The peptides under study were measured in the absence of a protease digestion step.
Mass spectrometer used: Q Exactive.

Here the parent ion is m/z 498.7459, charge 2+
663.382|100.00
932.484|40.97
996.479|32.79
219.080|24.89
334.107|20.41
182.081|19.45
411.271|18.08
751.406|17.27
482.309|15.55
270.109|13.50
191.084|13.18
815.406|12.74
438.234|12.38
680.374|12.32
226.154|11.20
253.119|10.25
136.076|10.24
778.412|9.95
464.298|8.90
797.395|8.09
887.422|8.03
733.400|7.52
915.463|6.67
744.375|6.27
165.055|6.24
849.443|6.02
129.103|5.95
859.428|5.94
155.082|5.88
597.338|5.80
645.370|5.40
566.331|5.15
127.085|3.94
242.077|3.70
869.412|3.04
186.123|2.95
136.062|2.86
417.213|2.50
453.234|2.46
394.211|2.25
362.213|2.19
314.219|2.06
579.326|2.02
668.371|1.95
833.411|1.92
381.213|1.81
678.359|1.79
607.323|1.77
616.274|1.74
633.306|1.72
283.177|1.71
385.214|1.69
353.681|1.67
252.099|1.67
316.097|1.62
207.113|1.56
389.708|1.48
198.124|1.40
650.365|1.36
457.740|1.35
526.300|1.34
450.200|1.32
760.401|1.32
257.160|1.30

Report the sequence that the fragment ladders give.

Neutral precursor mass: 995.477 Da, from m/z 498.7459 at charge 2+.

Here is the y series, read from the C-terminus and starting from water plus a proton (19.018):
y1 182.081: +163.063 = Y
y2 253.119: +71.038 = A
y3 381.213: +128.094 = K
y4 438.234: +57.021 = G
y5 566.331: +128.097 = K
y6 663.382: +97.051 = P
y7 778.412: +115.030 = D
y8 849.443: +71.031 = A
What remains between the final y ion and the whole peptide (MH+)? 147.04 = M(+15.99)

b ions, from the N-terminus, starting at a proton (1.007):
b2 219.080: +218.073 = a gap consistent with A + M(+15.99), or M + S
b3 334.107: +115.027 = D
b(n) 616.274: +282.167 = an open gap
b(n) 744.375: +128.101 = K
b(n) 815.406: +71.031 = A
Final b -> MH+ less water: 163.07 = Y

The spectrum matches M(ox)ADPKGKAY, whose calculated mass is 995.475 Da.

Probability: 0.99
Annotated peaks:
- 663.38: y6
- 996.48: parent
- 219.08: b2
- 334.11: b3
- 182.08: y1
- 411.27: int. PKGK
- 751.41: b8-CH4SO
- 482.31: int. PKGKA
- 270.11: b3-CH4SO
- 191.08: a2
- 815.41: b8
- 438.23: y4
- 680.37: b7-CH4SO
- 226.15: int. PK
- 253.12: y2
- 136.08: imm(Y)
- 778.41: y7
- 797.40: b8-H2O
- 744.38: b7
- 849.44: y8
- 155.08: b2-CH4SO
- 566.33: y5
- 186.12: int. KG
- 314.22: int. KGK
- 381.21: y3
- 616.27: b6
- 283.18: int. PKG
- 316.10: b3-H2O
- 389.71: y7^2
- 760.40: y7-H2O
- 257.16: int. GKA